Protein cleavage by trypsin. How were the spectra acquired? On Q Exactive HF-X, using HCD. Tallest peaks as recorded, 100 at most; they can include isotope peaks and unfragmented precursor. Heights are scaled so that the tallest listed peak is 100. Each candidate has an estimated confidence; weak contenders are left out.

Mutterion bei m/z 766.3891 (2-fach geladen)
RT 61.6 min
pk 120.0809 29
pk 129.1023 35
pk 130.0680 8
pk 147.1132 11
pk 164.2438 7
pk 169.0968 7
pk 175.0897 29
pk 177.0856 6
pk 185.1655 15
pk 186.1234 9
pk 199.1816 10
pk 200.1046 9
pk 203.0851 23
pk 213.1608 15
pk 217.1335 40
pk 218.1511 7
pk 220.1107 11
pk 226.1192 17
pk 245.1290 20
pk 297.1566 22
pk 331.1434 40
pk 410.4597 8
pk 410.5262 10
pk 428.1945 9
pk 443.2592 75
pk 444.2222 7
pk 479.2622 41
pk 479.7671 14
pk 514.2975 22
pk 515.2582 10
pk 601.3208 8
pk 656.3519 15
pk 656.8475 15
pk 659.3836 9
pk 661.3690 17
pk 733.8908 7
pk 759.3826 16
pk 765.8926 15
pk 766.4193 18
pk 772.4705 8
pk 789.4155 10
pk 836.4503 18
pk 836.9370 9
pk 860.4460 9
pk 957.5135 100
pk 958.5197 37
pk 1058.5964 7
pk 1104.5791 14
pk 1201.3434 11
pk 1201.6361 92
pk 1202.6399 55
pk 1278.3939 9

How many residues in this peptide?
A total of 14 residues.

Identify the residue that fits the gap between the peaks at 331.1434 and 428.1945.
The observed gap, 97.0511, agrees with the residue mass of proline (P), 97.0528.

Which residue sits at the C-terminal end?
Lysine, K.

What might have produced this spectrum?
MAQPFPAQFAPQAK
Confidence: 0.99

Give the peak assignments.
957.5135,y9
1201.6361,y11
443.2592,y4
1202.6399,y11 isotope
479.2622,y9++
331.1434,b3
217.1335,int PF-CO
958.5197,y9 isotope
129.1023,y1-H2O
175.0897,a2
120.0809,Imm-F
203.0851,b2
297.1566,int AQP
514.2975,y5
245.1290,int PF
226.1192,int QP
661.3690,y6
656.8475,y12-NH3++
1104.5791,y10
479.7671,y9++ isotope
147.1132,y1
789.4155,y7
515.2582,int PAQFA
860.4460,y8
200.1046,int AQ
428.1945,b4
601.3208,y11++
444.2222,int AQPF
169.0968,int PA
218.1511,y2